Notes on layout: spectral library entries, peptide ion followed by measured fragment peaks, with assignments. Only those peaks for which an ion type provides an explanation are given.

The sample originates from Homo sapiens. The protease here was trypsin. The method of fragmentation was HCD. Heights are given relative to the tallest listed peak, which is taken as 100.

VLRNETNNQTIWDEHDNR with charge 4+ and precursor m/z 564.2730
(159.093,28.3) <immonium W>
(175.120,7.2) <y1>
(185.166,24.7) <a2>
(187.146,35.9) <int(TI-CO)>
(213.161,9.1) <b2>
(215.141,8.9) <int(TI)>
(243.111,8.1) <int(NQ)>
(271.129,10.9) <y4++>
(272.137,7.5) <y2-NH3>
(289.164,83.7) <y2>
(302.115,7.6) <int(WD)>
(326.646,25.5) <y5-H2O++>
(335.651,19.7) <y5++>
(369.263,8.4) <b3>
(393.165,17.9) <y6++>
(404.192,25.0) <y3>
(414.226,7.4) <b7++>
(462.736,11.8) <b8-NH3++>
(471.251,12.9) <b8++>
(477.693,34.8) <y7-NH3++>
(483.307,9.9) <b4>
(486.206,100.0) <y7++>
(513.284,9.2) <int(LRNE)>
(526.767,10.4) <b9-NH3++>
(541.253,29.4) <y4>
(542.749,50.2) <y8++>
(584.357,8.8) <a5>
(593.272,49.0) <y9++>
(612.352,33.8) <b5>
(648.298,10.2) <y10-H2O++>
(648.791,21.8) <y10-NH3++>
(670.295,45.0) <y5>
(695.390,12.3) <b6-H2O>
(705.814,7.7) <y11-NH3++>
(713.406,23.9) <b6>
(762.830,7.3) <y12-NH3++>
(785.322,66.5) <y6>
(827.444,43.0) <b7>
(924.468,6.8) <b8-NH3>
(941.483,15.5) <b8>
(971.404,91.7) <y7>
(1084.489,14.2) <y8>
(1185.541,7.5) <y9>
Confidence in the match: 99%